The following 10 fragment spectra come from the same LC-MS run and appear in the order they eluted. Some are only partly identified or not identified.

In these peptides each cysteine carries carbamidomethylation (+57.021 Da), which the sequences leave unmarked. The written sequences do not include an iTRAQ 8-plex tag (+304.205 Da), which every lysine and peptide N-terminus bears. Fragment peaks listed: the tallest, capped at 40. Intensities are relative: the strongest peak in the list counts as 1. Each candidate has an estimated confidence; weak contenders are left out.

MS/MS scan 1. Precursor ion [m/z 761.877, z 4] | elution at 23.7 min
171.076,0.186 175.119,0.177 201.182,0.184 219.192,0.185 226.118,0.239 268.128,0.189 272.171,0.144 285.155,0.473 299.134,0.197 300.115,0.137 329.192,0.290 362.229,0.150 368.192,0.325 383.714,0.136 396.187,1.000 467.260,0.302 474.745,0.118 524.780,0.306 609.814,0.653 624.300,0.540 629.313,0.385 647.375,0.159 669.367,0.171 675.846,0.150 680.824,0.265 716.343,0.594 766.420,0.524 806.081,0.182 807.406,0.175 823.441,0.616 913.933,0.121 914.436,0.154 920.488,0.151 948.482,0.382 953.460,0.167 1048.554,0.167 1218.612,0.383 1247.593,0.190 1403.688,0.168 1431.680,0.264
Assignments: 175.119 -> y1 +R, 272.171 -> y2 +P, 329.192 -> y3 +G, 669.367 -> y7, 766.420 -> y8 +P, 383.714 -> y8^2, 823.441 -> y9 +G, 1048.554 -> y11 +PQ, 524.780 -> y11^2, 1218.612 -> y13 +P[Oxidation]G, 609.814 -> y13^2, 1403.688 -> y15 +GQ, 807.406 -> y17^2 +PP[Oxidation], 647.375 -> b3 +RGE, 948.482 -> b6 +P[Oxidation]GM, 474.745 -> b6^2, 1247.593 -> b9 +P[Oxidation]GE, 624.300 -> b9^2, 680.824 -> b10^2 +P[Oxidation], 1431.680 -> b11 +A, 716.343 -> b11^2, 913.933 -> b15^2, 920.488 -> a6, 171.076 -> P[Oxidation]G internal, 226.118 -> PQ internal, 268.128 -> PP[Oxidation]G internal, 285.155 -> GVAG internal, 299.134 -> P[Oxidation]GQ internal, 396.187 -> PP[Oxidation]GQ internal, 914.436 -> b15^2 iso1
Putative peptide: RGEP[Oxidation]GMP[Oxidation]GEP[Oxidation]APP[Oxidation]GQP[Oxidation]GPQGPP[Oxidation]GVAGPR (60%); alternatively RGEPGM[Oxidation]P[Oxidation]GEP[Oxidation]APP[Oxidation]GQP[Oxidation]GPQGPP[Oxidation]GVAGPR (10%)

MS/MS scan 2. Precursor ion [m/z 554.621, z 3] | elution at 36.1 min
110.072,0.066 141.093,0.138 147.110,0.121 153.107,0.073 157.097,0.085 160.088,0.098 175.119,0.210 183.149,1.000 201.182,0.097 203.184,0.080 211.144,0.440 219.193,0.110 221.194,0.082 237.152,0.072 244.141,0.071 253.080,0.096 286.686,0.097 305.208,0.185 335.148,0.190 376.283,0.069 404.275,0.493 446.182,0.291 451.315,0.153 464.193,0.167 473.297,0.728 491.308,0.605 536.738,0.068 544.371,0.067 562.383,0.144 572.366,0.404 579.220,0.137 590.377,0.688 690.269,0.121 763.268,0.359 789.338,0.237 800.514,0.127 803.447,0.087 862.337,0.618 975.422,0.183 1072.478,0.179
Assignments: nothing assigned
Putative peptide: no reliable match

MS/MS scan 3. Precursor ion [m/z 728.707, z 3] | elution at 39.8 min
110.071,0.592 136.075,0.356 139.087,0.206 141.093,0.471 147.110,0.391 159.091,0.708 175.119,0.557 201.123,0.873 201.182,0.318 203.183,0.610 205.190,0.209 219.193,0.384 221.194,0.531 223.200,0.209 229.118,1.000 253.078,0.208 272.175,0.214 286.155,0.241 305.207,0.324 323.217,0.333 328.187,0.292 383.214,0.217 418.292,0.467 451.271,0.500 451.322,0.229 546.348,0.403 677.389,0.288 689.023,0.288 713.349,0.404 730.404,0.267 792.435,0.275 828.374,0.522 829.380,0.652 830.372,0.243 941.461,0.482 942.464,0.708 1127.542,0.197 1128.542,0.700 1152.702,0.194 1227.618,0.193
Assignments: 175.119 -> y1 +R, 451.271 -> y3 +LY, 792.435 -> y6 +INN, 418.292 -> b1 +L, 546.348 -> b2 +Q, 677.389 -> b3 +M, 730.404 -> b4-18, 136.075 -> immonium Y
Putative peptide: LQMAQSDANQINNLYR at M+1 (20%); alternatively LQMAQSDAN[Deamidated]QINNLYR (10%)

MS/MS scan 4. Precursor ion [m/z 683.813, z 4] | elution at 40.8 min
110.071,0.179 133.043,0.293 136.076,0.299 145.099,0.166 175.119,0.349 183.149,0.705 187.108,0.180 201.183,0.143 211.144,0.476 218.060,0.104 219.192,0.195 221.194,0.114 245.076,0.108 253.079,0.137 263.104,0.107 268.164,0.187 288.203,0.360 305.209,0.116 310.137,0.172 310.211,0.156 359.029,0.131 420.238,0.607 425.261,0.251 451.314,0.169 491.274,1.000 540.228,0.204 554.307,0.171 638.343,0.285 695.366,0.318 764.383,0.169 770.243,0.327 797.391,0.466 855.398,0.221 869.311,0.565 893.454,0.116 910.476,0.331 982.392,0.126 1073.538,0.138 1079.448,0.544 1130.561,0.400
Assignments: 175.119 -> y1 +R, 288.203 -> y2 +L, 425.261 -> y3 +H, 554.307 -> y4 +E, 797.391 -> y6 +NE, 910.476 -> y7 +I, 1073.538 -> y8 +Y, 1130.561 -> y9 +G, 420.238 -> b1 +N[Deamidated], 491.274 -> b2 +A, 638.343 -> b3 +F, 695.366 -> b4 +G, 855.398 -> b5 +C, 893.454 -> y7-17, 218.060 -> GC internal, 245.076 -> DE internal, 263.104 -> FD internal, 110.071 -> immonium H, 133.043 -> immonium C(cam), 136.076 -> immonium Y
Putative peptide: N[Deamidated]AFGCFDENNQGYINEEHLR (99%)

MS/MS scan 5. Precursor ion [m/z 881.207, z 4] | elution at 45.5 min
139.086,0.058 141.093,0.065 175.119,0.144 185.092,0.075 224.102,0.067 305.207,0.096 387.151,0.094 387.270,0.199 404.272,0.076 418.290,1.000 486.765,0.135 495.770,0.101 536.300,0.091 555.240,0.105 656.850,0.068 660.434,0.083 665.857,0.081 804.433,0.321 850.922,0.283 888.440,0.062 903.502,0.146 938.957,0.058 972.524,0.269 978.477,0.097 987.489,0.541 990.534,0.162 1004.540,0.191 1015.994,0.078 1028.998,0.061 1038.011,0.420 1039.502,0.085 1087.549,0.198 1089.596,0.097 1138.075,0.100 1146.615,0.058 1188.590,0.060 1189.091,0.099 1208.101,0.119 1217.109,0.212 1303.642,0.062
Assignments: 175.119 -> y1 +R, 387.270 -> y3 +VL, 1004.540 -> y10, 1303.642 -> y13 +PSD, 888.440 -> y17^2, 938.957 -> y18^2 +T, 987.489 -> y19^2 +P, 1038.011 -> y20^2 +T, 1087.549 -> y21^2 +V, 1138.075 -> y22^2 +T, 1188.590 -> y23^2 +T, 1217.109 -> y24^2 +G, 418.290 -> b1 +L, 804.433 -> b5, 903.502 -> b6 +V, 990.534 -> b7 +S, 1089.596 -> b8 +V, 1146.615 -> b9 +G, 850.922 -> y16-18^2, 978.477 -> y19-18^2, 1028.998 -> y20-18^2, 1208.101 -> y24-18^2, 972.524 -> b7-18, 185.092 -> PS internal, 387.151 -> PSSD internal, 1189.091 -> y23^2 iso1
Putative peptide: LPSSDVSVGTTVTPTGW[Oxidation]GRPSDSASGISDVLR (60%); alternatively LPSSDVSVGTTVTPTGWGRP[Oxidation]SDSASGISDVLR (5%)

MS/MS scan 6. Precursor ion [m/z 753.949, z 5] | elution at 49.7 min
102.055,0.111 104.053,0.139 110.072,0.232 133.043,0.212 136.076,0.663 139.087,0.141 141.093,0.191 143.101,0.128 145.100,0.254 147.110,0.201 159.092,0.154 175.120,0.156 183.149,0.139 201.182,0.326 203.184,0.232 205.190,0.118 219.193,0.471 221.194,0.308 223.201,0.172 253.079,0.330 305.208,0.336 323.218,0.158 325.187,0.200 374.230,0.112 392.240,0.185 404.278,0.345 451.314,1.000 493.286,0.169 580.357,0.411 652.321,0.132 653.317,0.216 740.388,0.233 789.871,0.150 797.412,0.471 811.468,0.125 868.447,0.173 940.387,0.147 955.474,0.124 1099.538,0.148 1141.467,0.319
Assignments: 451.314 -> y1 +K, 580.357 -> y2 +E, 740.388 -> y3 +C, 797.412 -> y4 +G, 868.447 -> y5 +A, 955.474 -> y6 +S, 1099.538 -> y8 +GS, 392.240 -> b1 +S, 493.286 -> b2 +T, 653.317 -> b3 +C, 940.387 -> b6 +N[Deamidated]GD, 1141.467 -> b9 +SGG, 325.187 -> PLN internal, 102.055 -> immonium E, 104.053 -> immonium M, 133.043 -> immonium C(cam), 136.076 -> immonium Y, 305.208 -> intact tag
Putative peptide: STCN[Deamidated]GDSGGPLNLN[Deamidated]GM[Oxidation]TYGITSFGSSAGCEK (55%); alternatively STCN[Deamidated]GDSGGPLNLNGM[Oxidation]TYGITSFGSSAGCEK at M+1 (20%); alternatively STCN[Deamidated]GDSGGP[Oxidation]LNLN[Deamidated]GMTYGITSFGSSAGCEK (5%)

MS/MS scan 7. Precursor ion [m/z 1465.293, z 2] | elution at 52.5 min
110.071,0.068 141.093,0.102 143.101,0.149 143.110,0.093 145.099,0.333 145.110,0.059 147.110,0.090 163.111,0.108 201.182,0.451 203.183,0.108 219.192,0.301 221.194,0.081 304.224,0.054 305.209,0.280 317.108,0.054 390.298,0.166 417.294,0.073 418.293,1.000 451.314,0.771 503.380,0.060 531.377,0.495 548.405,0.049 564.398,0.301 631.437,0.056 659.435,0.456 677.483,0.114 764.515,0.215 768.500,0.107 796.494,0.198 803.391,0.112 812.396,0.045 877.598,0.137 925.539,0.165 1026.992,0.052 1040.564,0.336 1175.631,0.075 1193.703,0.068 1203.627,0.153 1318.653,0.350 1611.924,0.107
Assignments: 451.314 -> y1 +K, 564.398 -> y2 +L, 677.483 -> y3 +L, 764.515 -> y4 +S, 877.598 -> y5 +I, 1193.703 -> y8 +SND, 1611.924 -> y12, 418.293 -> b1 +I, 531.377 -> b2 +I, 659.435 -> b3 +Q, 796.494 -> b4 +H, 925.539 -> b5 +E, 1040.564 -> b6 +D, 1203.627 -> b7 +Y, 1318.653 -> b8 +N[Deamidated], 812.396 -> b11^2 +GFT, 1026.992 -> b15^2, 803.391 -> b11-18^2, 390.298 -> a1, 503.380 -> a2, 631.437 -> a3, 768.500 -> a4, 1175.631 -> a7, 317.108 -> SND internal, 110.071 -> immonium H, 305.209 -> intact tag
Putative peptide: IIQHEDYN[Deamidated]GFTISNDISLLK (50%); alternatively IIQHEDYN[Deamidated]GFTLSNDISLLK (50%)

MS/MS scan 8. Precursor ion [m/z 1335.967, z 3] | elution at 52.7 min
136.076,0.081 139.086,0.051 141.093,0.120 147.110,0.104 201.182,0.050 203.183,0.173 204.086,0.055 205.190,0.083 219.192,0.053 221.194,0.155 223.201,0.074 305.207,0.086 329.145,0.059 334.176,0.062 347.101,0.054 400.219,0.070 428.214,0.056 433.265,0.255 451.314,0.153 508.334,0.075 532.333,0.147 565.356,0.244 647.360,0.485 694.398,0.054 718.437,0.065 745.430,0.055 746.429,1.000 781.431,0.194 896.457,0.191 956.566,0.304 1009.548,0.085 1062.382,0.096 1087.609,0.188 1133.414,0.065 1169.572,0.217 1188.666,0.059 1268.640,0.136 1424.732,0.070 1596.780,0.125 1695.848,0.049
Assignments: 451.314 -> y1 +K, 508.334 -> y2 +G, 565.356 -> y3 +G, 694.398 -> y4 +E, 781.431 -> y5 +S, 896.457 -> y6 +D, 1009.548 -> y7 +I, 1169.572 -> y8 +C, 1268.640 -> y9 +V, 1424.732 -> y11 +GV, 1596.780 -> y13 +GN[Deamidated], 1695.848 -> y14 +V, 433.265 -> b1 +Q, 532.333 -> b2 +V, 647.360 -> b3 +D, 746.429 -> b4 +V, 956.566 -> b6 +PI, 1087.609 -> b7 +M, 1188.666 -> b8 +T, 718.437 -> a4, 329.145 -> VGN[Deamidated]G internal, 334.176 -> AVY internal, 347.101 -> CDA internal, 136.076 -> immonium Y
Putative peptide: QVDVPIMTNDDCDAVYGIVGN[Deamidated]GVVCIDSEGGK (85%)

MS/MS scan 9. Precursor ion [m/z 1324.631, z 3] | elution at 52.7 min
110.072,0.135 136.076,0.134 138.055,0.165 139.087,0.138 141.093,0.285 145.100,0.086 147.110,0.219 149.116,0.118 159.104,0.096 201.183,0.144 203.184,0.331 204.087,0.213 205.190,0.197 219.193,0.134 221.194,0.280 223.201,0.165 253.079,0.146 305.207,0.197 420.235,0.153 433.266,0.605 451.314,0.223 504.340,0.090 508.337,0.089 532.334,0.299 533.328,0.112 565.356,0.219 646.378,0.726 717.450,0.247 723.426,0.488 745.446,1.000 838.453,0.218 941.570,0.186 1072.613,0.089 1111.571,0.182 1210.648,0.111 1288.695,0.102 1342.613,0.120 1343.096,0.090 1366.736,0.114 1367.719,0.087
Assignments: 451.314 -> y1 +K, 508.337 -> y2 +G, 565.356 -> y3 +G, 723.426 -> y5 +GT, 838.453 -> y6 +D, 1111.571 -> y8 +CI, 1210.648 -> y9 +V, 1366.736 -> y11 +GV, 1343.096 -> y23^2, 433.266 -> b1 +Q, 532.334 -> b2 +V, 646.378 -> b3 +N, 745.446 -> b4 +V, 941.570 -> b6 +PV, 1072.613 -> b7 +M, 504.340 -> a2, 717.450 -> a4, 136.076 -> immonium Y
Putative peptide: QVNVPVMTNNDCDSVYGIVGDGVVCIDGTGGK, carrying an aluminium ion in place of three protons (+23.958 Da) at an undetermined site (40%)

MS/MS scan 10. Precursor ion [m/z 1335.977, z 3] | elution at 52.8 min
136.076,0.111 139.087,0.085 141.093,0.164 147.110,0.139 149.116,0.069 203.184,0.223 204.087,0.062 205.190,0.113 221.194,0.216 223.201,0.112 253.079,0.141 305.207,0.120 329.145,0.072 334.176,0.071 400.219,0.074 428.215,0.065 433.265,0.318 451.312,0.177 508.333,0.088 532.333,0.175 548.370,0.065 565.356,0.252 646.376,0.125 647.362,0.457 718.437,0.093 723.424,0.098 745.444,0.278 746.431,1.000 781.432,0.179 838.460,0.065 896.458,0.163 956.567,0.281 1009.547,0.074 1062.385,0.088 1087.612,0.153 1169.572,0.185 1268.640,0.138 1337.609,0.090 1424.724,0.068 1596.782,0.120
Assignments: 451.312 -> y1 +K, 508.333 -> y2 +G, 565.356 -> y3 +G, 781.432 -> y5 +SE, 896.458 -> y6 +D, 1009.547 -> y7 +I, 1169.572 -> y8 +C, 1268.640 -> y9 +V, 1424.724 -> y11 +GV, 1596.782 -> y13 +GN[Deamidated], 433.265 -> b1 +Q, 532.333 -> b2 +V, 647.362 -> b3 +D, 746.431 -> b4 +V, 956.567 -> b6 +PI, 1087.612 -> b7 +M, 718.437 -> a4, 329.145 -> VGN[Deamidated]G internal, 334.176 -> AVY internal, 136.076 -> immonium Y
Putative peptide: QVDVPIMTNDDCN[Deamidated]AVYGIVGN[Deamidated]GVVCIDSEGGK (40%); alternatively QVDVPIMTN[Deamidated]DDCNAVYGIVGN[Deamidated]GVVCIDSEGGK (35%); alternatively QVDVPIMTNDDCNAVYGIVGN[Deamidated]GVVCIDSEGGK at M+1 (15%)

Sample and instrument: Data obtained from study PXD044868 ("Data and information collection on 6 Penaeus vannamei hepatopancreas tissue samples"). Sampled organism(s): Penaeus vannamei. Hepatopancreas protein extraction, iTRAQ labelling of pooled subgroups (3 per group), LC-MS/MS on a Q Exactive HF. Protein digestion was performed with trypsin. Instrument used: Q Exactive HF.